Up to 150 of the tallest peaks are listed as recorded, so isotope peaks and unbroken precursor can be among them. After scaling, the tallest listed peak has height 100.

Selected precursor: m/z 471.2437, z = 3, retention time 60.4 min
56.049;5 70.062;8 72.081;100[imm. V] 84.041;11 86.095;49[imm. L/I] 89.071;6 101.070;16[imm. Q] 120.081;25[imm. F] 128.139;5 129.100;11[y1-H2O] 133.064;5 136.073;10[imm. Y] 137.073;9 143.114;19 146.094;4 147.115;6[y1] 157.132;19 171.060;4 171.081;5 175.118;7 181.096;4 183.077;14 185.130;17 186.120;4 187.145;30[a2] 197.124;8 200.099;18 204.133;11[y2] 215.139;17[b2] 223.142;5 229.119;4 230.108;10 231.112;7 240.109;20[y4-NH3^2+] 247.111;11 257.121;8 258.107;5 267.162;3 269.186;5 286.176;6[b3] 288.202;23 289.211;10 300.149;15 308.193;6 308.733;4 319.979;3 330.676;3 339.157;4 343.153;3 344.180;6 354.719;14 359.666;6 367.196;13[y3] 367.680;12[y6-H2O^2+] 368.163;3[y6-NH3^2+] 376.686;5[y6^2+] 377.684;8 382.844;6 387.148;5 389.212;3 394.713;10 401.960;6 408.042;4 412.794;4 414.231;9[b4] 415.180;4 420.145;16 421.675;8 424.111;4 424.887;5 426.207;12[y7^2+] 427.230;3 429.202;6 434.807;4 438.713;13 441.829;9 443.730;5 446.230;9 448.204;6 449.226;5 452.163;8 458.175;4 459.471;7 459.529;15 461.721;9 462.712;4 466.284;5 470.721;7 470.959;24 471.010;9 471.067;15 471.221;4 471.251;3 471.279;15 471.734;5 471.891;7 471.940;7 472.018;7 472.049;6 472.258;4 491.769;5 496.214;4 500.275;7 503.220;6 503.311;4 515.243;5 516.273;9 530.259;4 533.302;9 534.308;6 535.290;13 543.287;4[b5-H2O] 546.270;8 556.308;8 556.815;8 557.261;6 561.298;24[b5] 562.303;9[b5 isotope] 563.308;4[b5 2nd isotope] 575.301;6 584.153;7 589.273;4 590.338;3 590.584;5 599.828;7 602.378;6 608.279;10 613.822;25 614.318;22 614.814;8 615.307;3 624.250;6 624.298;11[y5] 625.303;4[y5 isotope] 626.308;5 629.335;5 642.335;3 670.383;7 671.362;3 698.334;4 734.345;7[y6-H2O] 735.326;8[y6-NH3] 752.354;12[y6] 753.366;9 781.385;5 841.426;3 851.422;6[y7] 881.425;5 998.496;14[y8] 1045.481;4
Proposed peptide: TIAQFVQQEYGK
Chance of being right: 99%
Other possibilities: none
Modified residues: none; Theoretical neutral mass: 1410.7143 Da; Intensity explained: 34%; Cleavages seen: 9 of 11; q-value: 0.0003; Precursor neutral mass: 1410.709 Da; Order not fixed by the main ion series: T1-I2, Q8-E9

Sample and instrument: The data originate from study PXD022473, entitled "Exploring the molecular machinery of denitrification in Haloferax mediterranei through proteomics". The specimen is from Haloferax mediterranei ATCC 33500. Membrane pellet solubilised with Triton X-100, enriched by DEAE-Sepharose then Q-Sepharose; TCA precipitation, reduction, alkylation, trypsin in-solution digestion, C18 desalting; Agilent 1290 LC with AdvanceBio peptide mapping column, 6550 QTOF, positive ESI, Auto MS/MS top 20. Recorded for this sample: strain: R-4 (ATCC 33500); material: membrane fraction (detergent micelles); genotype: wild type; treatment: anaerobic with 50 mM nitrate (denitrifying); time: 6 days anaerobic incubation; medium: 20% salt water with 0.5% yeast extract; extract: Triton X-100 solubilised membrane proteins; method: reversed-phase peptide LC, positive ESI QTOF, Auto MS/MS. Proteolysis was carried out with trypsin. How were the ions fragmented? By CID.